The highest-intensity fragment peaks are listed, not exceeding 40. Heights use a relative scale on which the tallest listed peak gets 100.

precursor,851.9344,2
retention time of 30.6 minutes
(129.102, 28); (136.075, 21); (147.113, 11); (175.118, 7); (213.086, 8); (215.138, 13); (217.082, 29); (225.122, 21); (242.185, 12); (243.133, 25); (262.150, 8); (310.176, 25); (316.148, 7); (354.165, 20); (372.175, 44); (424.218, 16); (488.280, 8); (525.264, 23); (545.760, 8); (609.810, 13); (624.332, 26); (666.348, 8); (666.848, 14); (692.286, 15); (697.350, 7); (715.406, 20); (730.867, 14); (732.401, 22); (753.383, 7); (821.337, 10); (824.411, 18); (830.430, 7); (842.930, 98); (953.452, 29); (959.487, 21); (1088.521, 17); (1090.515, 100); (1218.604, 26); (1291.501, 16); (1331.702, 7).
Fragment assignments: 147.11 [y1 +K]; 310.18 [y2 +Y]; 424.22 [y3 +N]; 525.26 [y4 +T]; 624.33 [y5 +V]; 753.38 [y6 +E]; 824.41 [y7 +A]; 953.45 [y8 +E]; 1090.52 [y9 +H]; 545.76 [y9++]; 1218.60 [y10 +K]; 609.81 [y10++]; 1331.70 [y11 +L]; 666.35 [y11++]; 730.87 [y12++ +E]; 243.13 [b2 +EL]; 372.18 [b3 +E]; 697.35 [b12++]; 129.10 [y1-H2O]; 225.12 [b2-H2O]; 354.17 [b3-H2O]; 732.40 [b6-H2O]; 215.14 [a2]; 842.93 [precursor-H2O++]; 242.19 [internal LK]; 136.08 [immonium Y]
Ranked matches:
  ELELKHEAEVTNYK, 99%
PTMs: none
Monoisotopic mass: 1701.8574 Da
Mass error: -1.8 ppm
Protein match: A-kinase anchor protein 9 (AKAP9, Q99996)
Residues: 584-597
Organism: Homo sapiens
Observed mass: 1701.854 Da
Residues the ladder does not order: E1-L2

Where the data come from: Sample organism: Homo sapiens. Protein cleavage by trypsin. Fragmentation: HCD.